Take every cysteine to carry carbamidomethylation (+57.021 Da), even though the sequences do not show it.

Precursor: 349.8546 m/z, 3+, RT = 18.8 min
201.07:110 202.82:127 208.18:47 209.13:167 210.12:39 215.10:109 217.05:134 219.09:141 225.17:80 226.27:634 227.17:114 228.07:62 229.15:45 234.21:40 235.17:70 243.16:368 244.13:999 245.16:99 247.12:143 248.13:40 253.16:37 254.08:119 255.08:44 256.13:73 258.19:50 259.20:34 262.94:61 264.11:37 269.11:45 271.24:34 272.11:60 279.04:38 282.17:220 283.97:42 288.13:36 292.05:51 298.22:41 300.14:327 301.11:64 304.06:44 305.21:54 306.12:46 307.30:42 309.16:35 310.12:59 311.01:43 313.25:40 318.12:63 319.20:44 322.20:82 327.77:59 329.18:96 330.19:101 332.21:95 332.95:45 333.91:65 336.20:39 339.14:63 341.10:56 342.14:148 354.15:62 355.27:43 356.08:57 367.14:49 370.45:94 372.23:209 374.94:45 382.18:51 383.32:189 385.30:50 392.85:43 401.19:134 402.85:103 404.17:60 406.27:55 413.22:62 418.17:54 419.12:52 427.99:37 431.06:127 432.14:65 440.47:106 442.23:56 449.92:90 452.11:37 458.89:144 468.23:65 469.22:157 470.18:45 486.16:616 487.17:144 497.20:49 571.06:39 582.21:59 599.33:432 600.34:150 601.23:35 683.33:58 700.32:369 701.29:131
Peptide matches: {"MDTTINKPK": "confident"}
Mods: none
Formula: C44H78N12O15S
Calculated mass: 1046.5430 Da
Mass error: -1.0 ppm
Matched intensity: 40%
Bonds covered: 7 of 8
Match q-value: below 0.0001
Taxon: Bacillus subtilis
Precursor neutral mass: 1046.542 Da
Order not fixed by the main ion series: P8-K9
Peak labels: {"219.09": "a2", "244.13": "y2", "247.12": "b2", "300.14": "y5^2", "372.23": "y3", "401.19": "y7^2", "402.85": "b7^2", "458.89": "y8^2", "469.22": "y4-17", "470.18": "y4-17+i", "486.16": "y4", "487.17": "y4+i", "599.33": "y5", "600.34": "y5+i", "700.32": "y6", "701.29": "y6+i"}

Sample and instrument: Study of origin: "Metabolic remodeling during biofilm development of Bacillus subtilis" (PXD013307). The specimen is from Bacillus subtilis subsp. subtilis NCIB 3610 = ATCC 6051 = DSM 10. The proteins had been digested by trypsin. Fragmentation = HCD. Fragment m/z values are accurate only to about 0.5.